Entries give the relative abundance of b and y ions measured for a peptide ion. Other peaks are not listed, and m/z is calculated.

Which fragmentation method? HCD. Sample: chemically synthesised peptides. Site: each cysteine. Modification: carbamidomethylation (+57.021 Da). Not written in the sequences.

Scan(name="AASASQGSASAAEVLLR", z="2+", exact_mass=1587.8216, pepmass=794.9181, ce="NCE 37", mz=[143.0815,175.1190,230.1135,288.2030,401.2871,500.3555,629.3981,700.4352,771.4723,858.5043,929.5414,1016.5735,1073.5950,1201.6536,1288.6855], intensity=[141,365,999,112,61,101,106,127,135,237,183,185,546,193,178], annotation=["b2+","y1+","b3+","y2+","y3+","y4+","y5+","y6+","y7+","y8+","y9+","y10+","y11+","y12+","y13+"])

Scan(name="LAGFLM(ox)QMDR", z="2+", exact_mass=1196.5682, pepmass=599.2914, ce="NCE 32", mz=[175.1190,185.1284,242.1499,290.1459,348.6438,389.2183,405.1859,421.1864,478.7201,507.2308,542.7493,549.2449,696.2803,809.3644,956.4329,1013.4543,1084.4915], intensity=[423,705,492,210,65,173,375,221,199,155,183,551,999,839,159,955,327], annotation=["y1+","b2+","b3+","y2+","y5++","b4+","y6++","y3+","y7++","y8++","y9++","y4+","y5+","y6+","y7+","y8+","y9+"])

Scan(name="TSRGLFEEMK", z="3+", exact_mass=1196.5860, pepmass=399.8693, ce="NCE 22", mz=[147.1128,258.1505,278.1533,331.6847,342.1571,396.2060,407.1959,460.7273,505.2604,515.2936,536.2385,548.7764,662.3621,683.3069], intensity=[222,106,200,36,327,31,191,35,153,554,690,999,147,401], annotation=["y1+","b5++","y2+","b6++","y5++","b7++","y3+","b8++","y8++","b5+","y4+","y9++","b6+","y5+"])

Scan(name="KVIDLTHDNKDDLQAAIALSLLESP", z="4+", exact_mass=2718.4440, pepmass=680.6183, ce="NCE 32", mz=[116.0706,203.1026,228.1707,332.1452,341.2547,427.2262,456.2816,465.5685,518.7747,545.9494,558.3134,569.3657,569.6284,593.3075,631.0022,645.3454,654.6812,670.4134,684.0199,692.3759,697.8492,721.3866,754.3912,807.4723,818.4205,853.9390,864.4570,889.4576,922.4993,945.9996,981.5182,1025.5262,1038.0602,1081.5762,1138.1183], intensity=[999,834,33,30,25,23,68,9,13,14,15,44,143,422,300,41,333,30,33,52,29,121,46,18,54,117,19,398,30,280,292,48,87,143,36], annotation=["y1+","y2+","b2+","y3+","b3+","b11+++","b4+","b12+++","b9++","b14+++","y5+","b5+","b15+++","b16+++","b17+++","y6+","b18+++","b6+","y19+++","b19+++","b12++","b20+++","b13++","b7+","b14++","b15++","y24+++","b16++","b8+","b17++","b18++","y19++","b19++","b20++","b21++"])

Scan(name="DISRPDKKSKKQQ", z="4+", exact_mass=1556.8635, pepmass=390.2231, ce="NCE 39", mz=[147.0764,275.1350,373.7296,403.2299,437.7771,443.9247,531.3250,569.3042,618.3569,746.4519], intensity=[999,259,244,450,637,594,255,222,921,447], annotation=["y1+","y2+","y6++","y3+","y7++","y11+++","y4+","b5+","y5+","y6+"])

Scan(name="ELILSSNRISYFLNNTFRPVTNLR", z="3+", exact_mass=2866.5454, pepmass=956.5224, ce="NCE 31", mz=[175.1190,243.1339,288.2030,350.2110,356.2180,469.3021,501.7958,552.3196,609.3411,699.4148,877.9705,913.5101,921.4865,978.0285,1085.0762,1113.6262,1276.6896,1290.6821,1347.2241,1423.7579], intensity=[834,999,115,59,433,43,68,46,75,630,71,276,280,151,142,58,136,94,53,78], annotation=["y1+","b2+","y2+","y6++","b3+","b4+","y8++","y9++","y10++","y6+","y14++","b8+","y15++","y16++","b18++","b10+","b11+","b22++","b23++","b12+"])

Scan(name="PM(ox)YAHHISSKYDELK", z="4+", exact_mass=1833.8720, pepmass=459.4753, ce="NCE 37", mz=[147.1128,245.0954,260.1969,308.6310,377.1605,389.2395,433.7025,477.2185,479.1959,485.2480,504.2664,541.7900,610.3195,616.2548,667.3297,678.8489,753.3137,882.4567,969.4888,1082.5729], intensity=[999,440,927,37,431,239,73,44,359,156,760,46,138,588,703,61,163,126,396,74], annotation=["y1+","b2+","y2+","b5++","b6++","y3+","b7++","b8++","b4+","y8++","y4+","y9++","y10++","b5+","y5+","y11++","b6+","y7+","y8+","y9+"])

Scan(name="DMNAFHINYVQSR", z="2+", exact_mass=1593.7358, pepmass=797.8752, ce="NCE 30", mz=[175.1190,247.0747,262.1510,361.1176,390.2096,432.1548,489.2780,508.7672,579.2231,582.3015,617.8200,652.3413,674.8415,716.2820,740.3617,766.3842,829.3661,879.4683,943.4091,1016.5272,1106.4724,1163.5956,1205.5408,1234.6327,1333.5994,1348.6757], intensity=[90,151,96,455,168,531,179,538,100,288,169,186,270,435,277,990,210,864,79,999,79,432,52,119,27,61], annotation=["y1+","b2+","y2+","b3+","y3+","b4+","y4+","y8++","b5+","y9++","y10++","y5+","y11++","b6+","y12++","y6+","b7+","y7+","b8+","y8+","b9+","y9+","b10+","y10+","b11+","y11+"])

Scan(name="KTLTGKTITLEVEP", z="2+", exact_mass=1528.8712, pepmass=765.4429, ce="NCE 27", mz=[116.0706,230.1499,245.1132,343.2340,344.1816,444.2816,472.7924,473.2242,501.3031,529.3344,593.8557,629.3981,643.3900,707.9112,843.5298,944.5775,1057.6616,1186.7042,1285.7726], intensity=[368,26,87,33,69,33,30,199,21,36,235,185,483,999,52,22,97,128,227], annotation=["y1+","b2+","y2+","b3+","y3+","b4+","b9++","y4+","b5+","b10++","b11++","b6+","b12++","b13++","b8+","b9+","b10+","b11+","b12+"])

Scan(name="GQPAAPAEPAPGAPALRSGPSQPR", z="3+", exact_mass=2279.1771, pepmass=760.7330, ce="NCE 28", mz=[175.1190,186.0873,283.1401,354.1772,425.2143,522.2671,583.3254,695.8811,722.3468,731.3997,779.9261,844.4474,879.9659,928.4923,964.0109,999.5294,1048.0558], intensity=[8,66,27,35,133,10,7,46,14,16,414,45,61,999,116,53,160], annotation=["y1+","b2+","b3+","b4+","b5+","b6+","y11++","y14++","b8+","y15++","y16++","y17++","y18++","y19++","y20++","y21++","y22++"])

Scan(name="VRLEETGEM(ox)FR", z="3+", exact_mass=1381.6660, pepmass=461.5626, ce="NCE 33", mz=[175.1190,249.6554,256.1768,314.1767,322.1874,328.1471,364.7005,369.2609,469.2228,498.3035,598.2654,627.3461,655.2868,728.3937,756.3345,785.4152], intensity=[789,49,302,44,514,61,38,168,539,840,234,999,637,141,161,143], annotation=["y1+","b4++","b2+","b5++","y2+","y5++","b6++","b3+","y3+","b4+","y4+","b5+","y5+","b6+","y6+","b7+"])

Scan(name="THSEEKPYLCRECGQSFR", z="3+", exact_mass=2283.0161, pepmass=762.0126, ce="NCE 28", mz=[239.1139,326.1459,455.1885,584.2311,786.8560,850.9034,915.4247,979.9460,1023.4620], intensity=[458,42,28,44,276,158,124,215,999], annotation=["b2+","b3+","b4+","b5+","y12++","y13++","y14++","y15++","y16++"])

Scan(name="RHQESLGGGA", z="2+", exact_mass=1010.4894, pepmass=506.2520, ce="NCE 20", mz=[147.0764,204.0979,261.1194,294.1673,376.1959,404.7067,433.2174,461.2354,461.7281,551.2685,638.3005,718.3366,751.3846,808.4060,865.4275], intensity=[171,240,508,199,146,379,710,128,999,149,134,163,482,356,215], annotation=["y2+","y3+","y4+","b2+","b6++","b7++","b8++","y6+","b9++","b4+","b5+","y8+","b6+","b7+","b8+"])

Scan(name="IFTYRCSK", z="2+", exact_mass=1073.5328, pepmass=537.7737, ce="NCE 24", mz=[147.1128,234.1448,261.1598,357.1736,362.2074,394.1755,407.6974,421.2049,464.7209,481.2317,550.2766,681.3719,713.3399,814.3876,841.4025,928.4346,961.4560], intensity=[84,34,390,8,60,30,353,4,14,803,66,34,165,999,28,82,240], annotation=["y1+","y2+","b2+","y5++","b3+","y3+","y6++","b6++","b7++","y7++","y4+","b5+","y5+","y6+","b6+","b7+","y7+"])